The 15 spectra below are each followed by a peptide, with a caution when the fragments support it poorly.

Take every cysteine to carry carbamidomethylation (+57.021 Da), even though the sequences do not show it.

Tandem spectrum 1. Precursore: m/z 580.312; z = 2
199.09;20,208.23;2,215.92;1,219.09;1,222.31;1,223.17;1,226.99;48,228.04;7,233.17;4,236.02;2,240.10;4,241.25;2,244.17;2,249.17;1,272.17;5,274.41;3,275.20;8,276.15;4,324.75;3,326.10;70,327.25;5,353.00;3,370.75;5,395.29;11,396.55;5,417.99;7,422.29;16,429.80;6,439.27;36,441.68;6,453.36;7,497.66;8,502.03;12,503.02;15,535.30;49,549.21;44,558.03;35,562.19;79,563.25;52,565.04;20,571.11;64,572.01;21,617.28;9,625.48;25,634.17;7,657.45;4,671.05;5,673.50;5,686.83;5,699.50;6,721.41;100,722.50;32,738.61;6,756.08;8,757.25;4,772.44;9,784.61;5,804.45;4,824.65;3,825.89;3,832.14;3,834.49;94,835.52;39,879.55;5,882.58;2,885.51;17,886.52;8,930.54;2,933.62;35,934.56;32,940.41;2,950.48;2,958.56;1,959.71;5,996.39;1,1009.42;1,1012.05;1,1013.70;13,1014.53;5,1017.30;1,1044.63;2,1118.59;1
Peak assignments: 275.20 -> y3 +GAK; 422.29 -> y4 +M[Oxidation]; 535.30 -> y5 +L; 721.41 -> y6 +W; 834.49 -> y7 +L; 933.62 -> y8 +V; 226.99 -> b2 +[Delta:H(2)C(2)]-AE; 326.10 -> b3 +V; 439.27 -> b4 +L; 625.48 -> b5 +W; 885.51 -> b7 +LM[Oxidation]; 1013.70 -> b9 +GA; 1044.63 -> y9-H2O; 199.09 -> a2; 571.11 -> prec-H2O++; 722.50 -> y6 13C; 835.52 -> y7 13C; 886.52 -> b7 13C; 1014.53 -> b9 13C
Suggested sequence: [Delta:H(2)C(2)]-AEVLWLM[Oxidation]GAK (strong, 85%)
Modifications: an acetaldehyde adduct on the N-terminus and oxidation on M7 | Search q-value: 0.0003

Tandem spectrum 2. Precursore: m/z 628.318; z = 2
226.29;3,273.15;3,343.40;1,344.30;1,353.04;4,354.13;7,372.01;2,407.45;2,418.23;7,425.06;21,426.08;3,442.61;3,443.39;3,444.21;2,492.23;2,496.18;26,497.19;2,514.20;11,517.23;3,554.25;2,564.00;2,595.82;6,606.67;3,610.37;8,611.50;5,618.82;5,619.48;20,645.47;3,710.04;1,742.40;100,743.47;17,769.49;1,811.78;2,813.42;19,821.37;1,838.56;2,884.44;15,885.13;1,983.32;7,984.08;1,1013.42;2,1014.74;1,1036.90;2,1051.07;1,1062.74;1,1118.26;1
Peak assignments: 418.23 -> y4; 517.23 -> y5 +V; 645.47 -> y7 +GA; 742.40 -> y8 +P; 813.42 -> y9 +A; 884.44 -> y10 +A; 564.00 -> y12++ +E[Methyl]V; 273.15 -> b2 +EE[Methyl]; 514.20 -> b5 +VAA; 354.13 -> b3-H2O; 496.18 -> b5-H2O; 619.48 -> prec-H2O++; 497.19 -> b5-H2O 13C; 743.47 -> y8 13C
Suggested sequence: EE[Methyl]VAAPGAVGGER (moderate, 65%); alternatively E[Methyl]EVAAPGAVGGER (very weak, 25%)
These differ only in where the modification sits.

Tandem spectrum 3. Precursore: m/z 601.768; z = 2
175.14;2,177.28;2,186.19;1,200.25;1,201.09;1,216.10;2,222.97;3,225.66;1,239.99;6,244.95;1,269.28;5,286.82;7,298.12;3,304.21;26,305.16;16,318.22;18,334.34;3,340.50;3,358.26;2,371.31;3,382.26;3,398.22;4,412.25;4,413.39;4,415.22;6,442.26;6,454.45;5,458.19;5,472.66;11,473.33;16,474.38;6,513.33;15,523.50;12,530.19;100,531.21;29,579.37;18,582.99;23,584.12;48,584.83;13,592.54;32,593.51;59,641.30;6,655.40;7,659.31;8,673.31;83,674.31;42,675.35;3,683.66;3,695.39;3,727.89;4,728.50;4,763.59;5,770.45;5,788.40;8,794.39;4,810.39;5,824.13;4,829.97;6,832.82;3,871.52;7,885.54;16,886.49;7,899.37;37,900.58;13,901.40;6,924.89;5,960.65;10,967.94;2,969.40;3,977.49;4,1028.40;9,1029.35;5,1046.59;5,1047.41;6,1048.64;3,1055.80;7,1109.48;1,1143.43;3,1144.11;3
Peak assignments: none
Suggested sequence: unassigned

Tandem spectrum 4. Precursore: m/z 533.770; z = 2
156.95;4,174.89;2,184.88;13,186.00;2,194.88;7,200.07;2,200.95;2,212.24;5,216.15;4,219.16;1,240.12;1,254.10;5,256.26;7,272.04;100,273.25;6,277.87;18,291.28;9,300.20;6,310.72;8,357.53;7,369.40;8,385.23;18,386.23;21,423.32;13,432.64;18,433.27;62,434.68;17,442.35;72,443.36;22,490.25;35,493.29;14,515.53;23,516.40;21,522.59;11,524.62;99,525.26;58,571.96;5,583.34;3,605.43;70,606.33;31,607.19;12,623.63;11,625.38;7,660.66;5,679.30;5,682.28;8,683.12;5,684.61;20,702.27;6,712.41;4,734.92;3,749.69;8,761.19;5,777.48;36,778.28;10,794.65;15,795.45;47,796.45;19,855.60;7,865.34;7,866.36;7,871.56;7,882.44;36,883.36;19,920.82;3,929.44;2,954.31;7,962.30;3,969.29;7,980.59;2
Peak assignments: 385.23 -> y3 +IPR; 442.35 -> y4 +G; 605.43 -> y5 +Y; 795.45 -> y6 +W[Trp->Kynurenin]; 882.44 -> y7 +S; 490.25 -> y8++ +P; 184.88 -> b2 +SP; 625.38 -> b5 +SW[Trp->Kynurenin]Y; 682.28 -> b6 +G; 865.34 -> y7-NH3; 272.04 -> b3 or y2; 524.62 -> prec-H2O++; 443.36 -> y4 13C; 606.33 -> y5 13C; 796.45 -> y6 13C; 883.36 -> y7 13C
Suggested sequence: SPSW[Trp->Kynurenin]YGIPR (moderate, 80%)

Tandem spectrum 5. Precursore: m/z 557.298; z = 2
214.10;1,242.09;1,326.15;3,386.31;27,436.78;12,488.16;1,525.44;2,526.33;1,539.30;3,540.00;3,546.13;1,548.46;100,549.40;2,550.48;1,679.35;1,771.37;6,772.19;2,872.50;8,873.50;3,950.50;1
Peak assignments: 771.37 -> y6; 386.31 -> y6++; 872.50 -> y7 +T; 436.78 -> y7++; 326.15 -> b3-NH3; 548.46 -> prec-H2O++; 772.19 -> y6 13C; 873.50 -> y7 13C
Suggested sequence: QITPQQQE[Methyl]K (weak, 40%)

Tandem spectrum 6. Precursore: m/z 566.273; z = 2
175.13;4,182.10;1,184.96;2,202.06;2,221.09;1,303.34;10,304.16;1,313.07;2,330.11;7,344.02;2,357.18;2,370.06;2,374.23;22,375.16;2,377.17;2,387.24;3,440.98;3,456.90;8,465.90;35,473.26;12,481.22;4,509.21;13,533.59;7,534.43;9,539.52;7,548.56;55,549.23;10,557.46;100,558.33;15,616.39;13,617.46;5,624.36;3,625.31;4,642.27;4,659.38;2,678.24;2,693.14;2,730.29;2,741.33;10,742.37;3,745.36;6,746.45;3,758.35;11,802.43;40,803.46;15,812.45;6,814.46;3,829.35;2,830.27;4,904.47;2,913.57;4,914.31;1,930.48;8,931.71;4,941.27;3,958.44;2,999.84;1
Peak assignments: 175.13 -> y1 +R; 303.34 -> y2 +Q; 374.23 -> y3 +A; 473.26 -> y4 +V; 616.39 -> y5 +E[Methyl]; 745.36 -> y6 +E; 802.43 -> y7 +G; 930.48 -> y8 +Q; 465.90 -> y8++; 509.21 -> y9++ +S; 202.06 -> b2 +NS; 330.11 -> b3 +Q; 387.24 -> b4 +G; 659.38 -> b6 +EE[Methyl]; 758.35 -> b7 +V; 829.35 -> b8 +A; 313.07 -> b3-NH3; 642.27 -> b6-NH3; 741.33 -> b7-NH3; 812.45 -> b8-NH3; 557.46 -> prec-H2O++; 375.16 -> y3 13C; 617.46 -> y5 13C; 742.37 -> b7-NH3 13C; 746.45 -> y6 13C; 803.46 -> y7 13C
Suggested sequence: NSQGEE[Methyl]VAQR (strong, 85%)
Modifications: methylation on E6 | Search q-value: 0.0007

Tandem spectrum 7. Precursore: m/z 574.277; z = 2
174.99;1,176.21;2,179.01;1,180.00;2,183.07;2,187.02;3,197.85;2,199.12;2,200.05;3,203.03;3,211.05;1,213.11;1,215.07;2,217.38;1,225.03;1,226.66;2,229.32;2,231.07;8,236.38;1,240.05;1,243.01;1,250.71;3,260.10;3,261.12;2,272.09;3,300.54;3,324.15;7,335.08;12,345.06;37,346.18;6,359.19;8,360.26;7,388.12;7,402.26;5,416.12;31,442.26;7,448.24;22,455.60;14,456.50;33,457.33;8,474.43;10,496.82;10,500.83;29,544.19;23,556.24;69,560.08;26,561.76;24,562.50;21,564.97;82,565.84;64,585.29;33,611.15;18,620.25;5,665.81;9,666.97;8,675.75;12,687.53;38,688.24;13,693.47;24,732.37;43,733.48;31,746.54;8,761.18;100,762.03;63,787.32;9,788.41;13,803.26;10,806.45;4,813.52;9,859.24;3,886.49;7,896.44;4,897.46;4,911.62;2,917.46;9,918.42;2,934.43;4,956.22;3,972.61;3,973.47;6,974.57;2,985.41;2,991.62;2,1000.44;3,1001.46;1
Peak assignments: none
Suggested sequence: unassigned

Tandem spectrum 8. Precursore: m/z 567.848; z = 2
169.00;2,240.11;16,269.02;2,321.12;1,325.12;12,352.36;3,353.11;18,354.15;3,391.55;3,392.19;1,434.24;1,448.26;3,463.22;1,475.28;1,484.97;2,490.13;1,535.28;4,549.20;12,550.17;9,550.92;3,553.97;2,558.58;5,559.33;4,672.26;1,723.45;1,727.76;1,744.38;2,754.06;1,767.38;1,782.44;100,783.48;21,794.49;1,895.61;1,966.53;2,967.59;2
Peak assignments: 475.28 -> y4; 782.44 -> y7 +PPI; 391.55 -> y7++; 448.26 -> y8++ +I; 169.00 -> b2 +[Delta:H(2)C(2)]-AA; 240.11 -> b3 +A; 353.11 -> b4 +I; 325.12 -> a4; 354.15 -> b4 13C; 783.48 -> y7 13C
Suggested sequence: [Delta:H(2)C(2)]-AAAIPPIQVTK (weak, 40%)

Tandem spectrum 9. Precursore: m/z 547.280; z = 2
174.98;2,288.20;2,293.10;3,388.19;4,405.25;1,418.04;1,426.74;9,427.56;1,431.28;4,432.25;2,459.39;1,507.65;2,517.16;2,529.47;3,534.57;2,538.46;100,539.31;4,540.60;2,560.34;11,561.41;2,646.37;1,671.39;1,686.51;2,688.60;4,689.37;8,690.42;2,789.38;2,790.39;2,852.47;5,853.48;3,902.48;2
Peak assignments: 288.20 -> y2 +IR; 431.28 -> y3 +E[Methyl]; 560.34 -> y4 +E; 689.37 -> y5 +E; 852.47 -> y6 +Y; 426.74 -> y6++; 405.25 -> b3 +QLY; 388.19 -> b3-NH3; 538.46 -> prec-H2O++; 432.25 -> y3 13C; 561.41 -> y4 13C; 690.42 -> y5 13C; 853.48 -> y6 13C
Suggested sequence: QLYEEE[Methyl]IR (strong, 90%)
Modifications: methylation on E6 | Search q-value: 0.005

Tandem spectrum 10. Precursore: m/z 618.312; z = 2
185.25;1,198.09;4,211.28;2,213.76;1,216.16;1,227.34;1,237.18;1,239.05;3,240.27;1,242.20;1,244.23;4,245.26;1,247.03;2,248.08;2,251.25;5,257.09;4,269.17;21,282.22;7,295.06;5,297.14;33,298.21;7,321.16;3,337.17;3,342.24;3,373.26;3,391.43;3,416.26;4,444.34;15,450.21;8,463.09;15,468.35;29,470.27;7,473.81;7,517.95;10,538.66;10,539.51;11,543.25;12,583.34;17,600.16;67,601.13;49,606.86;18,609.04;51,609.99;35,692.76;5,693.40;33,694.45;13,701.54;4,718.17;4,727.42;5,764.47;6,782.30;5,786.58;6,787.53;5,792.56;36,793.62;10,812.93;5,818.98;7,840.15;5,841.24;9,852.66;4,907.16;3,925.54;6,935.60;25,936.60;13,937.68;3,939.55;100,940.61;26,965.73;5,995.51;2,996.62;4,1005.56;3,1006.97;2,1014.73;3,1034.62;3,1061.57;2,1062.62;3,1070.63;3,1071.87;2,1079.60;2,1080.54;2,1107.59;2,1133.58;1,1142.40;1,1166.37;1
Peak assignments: 450.21 -> y3 +FQR; 693.40 -> y6 +DGA; 792.56 -> y7 +V; 939.55 -> y8 +F; 470.27 -> y8++; 198.09 -> b2 +[Delta:H(2)C(2)]-NG; 297.14 -> b3 +V; 444.34 -> b4 +F; 543.25 -> b5 +V; 786.58 -> b8 +DGA; 1061.57 -> b10 +FQ; 539.51 -> y10-H2O++; 269.17 -> a3; 416.26 -> a4; 609.04 -> prec-H2O++; 694.45 -> y6 13C; 793.62 -> y7 13C; 940.61 -> y8 13C
Suggested sequence: [Delta:H(2)C(2)]-NGVFVDGAFQR (strong, 85%)
Modifications: an acetaldehyde adduct on the N-terminus | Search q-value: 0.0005

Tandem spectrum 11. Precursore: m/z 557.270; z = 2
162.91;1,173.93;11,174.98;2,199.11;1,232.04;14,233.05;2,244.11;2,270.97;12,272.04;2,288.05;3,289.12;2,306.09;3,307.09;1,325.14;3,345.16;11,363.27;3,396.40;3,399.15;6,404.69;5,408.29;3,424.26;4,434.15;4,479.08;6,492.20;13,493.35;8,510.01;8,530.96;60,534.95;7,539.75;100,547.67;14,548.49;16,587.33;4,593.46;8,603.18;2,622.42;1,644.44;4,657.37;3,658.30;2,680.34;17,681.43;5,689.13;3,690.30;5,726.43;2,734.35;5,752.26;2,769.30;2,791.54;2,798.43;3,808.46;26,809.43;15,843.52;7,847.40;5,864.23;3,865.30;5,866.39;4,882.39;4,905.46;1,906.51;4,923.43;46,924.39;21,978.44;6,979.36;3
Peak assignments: 232.04 -> y2 +GR; 345.16 -> y3 +I; 492.20 -> y4 +F; 593.46 -> y5 +T; 680.34 -> y6 +S; 808.46 -> y7 +Q; 923.43 -> y8 +D; 306.09 -> b2 +W[Trp->Kynurenin]D; 434.15 -> b3 +Q; 769.30 -> b6 +STF; 882.39 -> b7 +I; 905.46 -> y8-H2O; 288.05 -> b2-H2O; 752.26 -> b6-NH3; 864.23 -> b7-H2O; 865.30 -> b7-NH3; 548.49 -> prec-H2O++; 681.43 -> y6 13C; 809.43 -> y7 13C; 924.39 -> y8 13C
Suggested sequence: W[Trp->Kynurenin]DQSTFIGR (strong, 85%)
Modifications: oxidation to kynurenine on W1 | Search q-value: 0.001

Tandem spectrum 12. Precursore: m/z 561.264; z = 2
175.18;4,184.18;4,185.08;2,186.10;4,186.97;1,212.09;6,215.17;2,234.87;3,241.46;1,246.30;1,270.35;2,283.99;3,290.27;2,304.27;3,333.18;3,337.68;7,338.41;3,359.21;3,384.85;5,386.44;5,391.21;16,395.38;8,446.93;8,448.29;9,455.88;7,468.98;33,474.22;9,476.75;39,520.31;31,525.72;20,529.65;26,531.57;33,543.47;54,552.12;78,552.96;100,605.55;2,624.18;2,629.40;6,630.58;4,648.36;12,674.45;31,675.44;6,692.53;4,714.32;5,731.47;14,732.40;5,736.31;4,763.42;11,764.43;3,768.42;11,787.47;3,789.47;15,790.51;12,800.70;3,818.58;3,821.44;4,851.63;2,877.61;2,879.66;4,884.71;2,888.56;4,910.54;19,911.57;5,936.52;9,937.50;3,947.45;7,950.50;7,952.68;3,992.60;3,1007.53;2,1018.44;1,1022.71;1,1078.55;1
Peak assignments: none
Suggested sequence: no confident match

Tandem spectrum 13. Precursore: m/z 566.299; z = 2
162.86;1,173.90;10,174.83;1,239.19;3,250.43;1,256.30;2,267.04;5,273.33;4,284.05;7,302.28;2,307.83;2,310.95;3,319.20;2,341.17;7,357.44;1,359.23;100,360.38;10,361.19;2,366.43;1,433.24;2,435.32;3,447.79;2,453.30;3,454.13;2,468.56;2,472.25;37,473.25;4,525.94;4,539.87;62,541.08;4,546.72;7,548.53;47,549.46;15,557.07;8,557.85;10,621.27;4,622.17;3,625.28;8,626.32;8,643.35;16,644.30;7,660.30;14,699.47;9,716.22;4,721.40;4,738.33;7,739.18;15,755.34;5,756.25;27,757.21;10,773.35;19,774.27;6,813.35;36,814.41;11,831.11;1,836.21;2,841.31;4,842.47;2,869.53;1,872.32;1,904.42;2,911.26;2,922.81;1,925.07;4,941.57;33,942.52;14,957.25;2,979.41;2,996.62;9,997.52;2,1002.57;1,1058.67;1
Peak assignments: 359.23 -> y3 +PSR; 472.25 -> y4 +L; 699.47 -> y6 +NL; 813.35 -> y7 +N; 941.57 -> y8 +Q; 319.20 -> b2 +W[Trp->Kynurenin]Q; 660.30 -> b5 +NNL; 773.35 -> b6 +L; 643.35 -> b5-NH3; 755.34 -> b6-H2O; 360.38 -> y3 13C; 473.25 -> y4 13C; 644.30 -> b5-NH3 13C; 774.27 -> b6 13C; 814.41 -> y7 13C; 942.52 -> y8 13C
Suggested sequence: W[Trp->Kynurenin]QNNLLPSR (strong, 90%)
Modifications: oxidation to kynurenine on W1 | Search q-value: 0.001

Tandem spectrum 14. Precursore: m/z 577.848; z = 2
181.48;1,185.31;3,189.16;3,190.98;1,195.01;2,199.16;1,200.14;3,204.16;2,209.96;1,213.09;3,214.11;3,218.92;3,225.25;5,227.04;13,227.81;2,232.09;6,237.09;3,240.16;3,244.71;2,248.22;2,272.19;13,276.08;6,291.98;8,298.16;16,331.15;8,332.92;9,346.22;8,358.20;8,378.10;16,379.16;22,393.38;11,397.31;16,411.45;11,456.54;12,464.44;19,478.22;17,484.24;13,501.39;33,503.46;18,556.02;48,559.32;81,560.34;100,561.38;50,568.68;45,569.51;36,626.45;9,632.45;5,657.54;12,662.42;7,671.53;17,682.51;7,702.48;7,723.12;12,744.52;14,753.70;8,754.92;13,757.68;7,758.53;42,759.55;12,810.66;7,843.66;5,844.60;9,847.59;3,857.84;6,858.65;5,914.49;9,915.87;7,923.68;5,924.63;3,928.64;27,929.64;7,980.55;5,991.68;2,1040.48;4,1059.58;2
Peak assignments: 232.09 -> y2 +GR; 501.39 -> y5 +GVI; 671.53 -> y7 +GL; 758.53 -> y8 +S; 928.64 -> y10 +AV; 298.16 -> b3 +[Delta:H(2)C(2)]-SLA; 397.31 -> b4 +V; 484.24 -> b5 +S; 810.66 -> b9; 923.68 -> b10 +I; 980.55 -> b11 +G; 214.11 -> y2-H2O; 199.16 -> a2; 626.45 -> a7; 568.68 -> prec-H2O++; 759.55 -> y8 13C; 924.63 -> b10 13C; 929.64 -> y10 13C
Suggested sequence: [Delta:H(2)C(2)]-SLAVSGLGVIGR (very weak, 30%)

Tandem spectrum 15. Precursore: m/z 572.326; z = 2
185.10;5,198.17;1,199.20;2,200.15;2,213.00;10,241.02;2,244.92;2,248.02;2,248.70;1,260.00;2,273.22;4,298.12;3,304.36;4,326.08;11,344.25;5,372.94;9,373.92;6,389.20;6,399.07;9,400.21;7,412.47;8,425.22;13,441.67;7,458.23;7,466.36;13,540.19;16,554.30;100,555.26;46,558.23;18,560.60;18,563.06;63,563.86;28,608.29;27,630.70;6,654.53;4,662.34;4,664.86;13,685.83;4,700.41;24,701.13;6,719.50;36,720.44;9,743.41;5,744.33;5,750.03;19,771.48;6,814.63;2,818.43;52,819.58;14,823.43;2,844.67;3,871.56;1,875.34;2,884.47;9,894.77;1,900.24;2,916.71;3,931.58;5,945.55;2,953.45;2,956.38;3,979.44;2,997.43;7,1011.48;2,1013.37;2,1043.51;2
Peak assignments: 719.50 -> y6; 818.43 -> y7 +V; 931.58 -> y8 +L; 466.36 -> y8++; 213.00 -> b2 +[Delta:H(2)C(2)]-DA; 326.08 -> b3 +L; 425.22 -> b4 +V; 771.48 -> b7 +M[Oxidation]AQ; 884.47 -> b8 +I; 997.43 -> b9 +L; 979.44 -> b9-H2O; 185.10 -> a2; 298.12 -> a3; 743.41 -> a7; 554.30 -> b5-H2O or y5-H2O; 563.06 -> prec-H2O++; 720.44 -> y6 13C; 819.58 -> y7 13C
Suggested sequence: [Delta:H(2)C(2)]-DALVM[Oxidation]AQILK (moderate, 75%)

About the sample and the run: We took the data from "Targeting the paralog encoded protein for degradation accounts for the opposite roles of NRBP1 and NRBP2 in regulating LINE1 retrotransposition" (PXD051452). Taxon: Homo sapiens. Protease for the digest: trypsin. Low-resolution MS/MS; allow 0.5 m/z on fragment masses.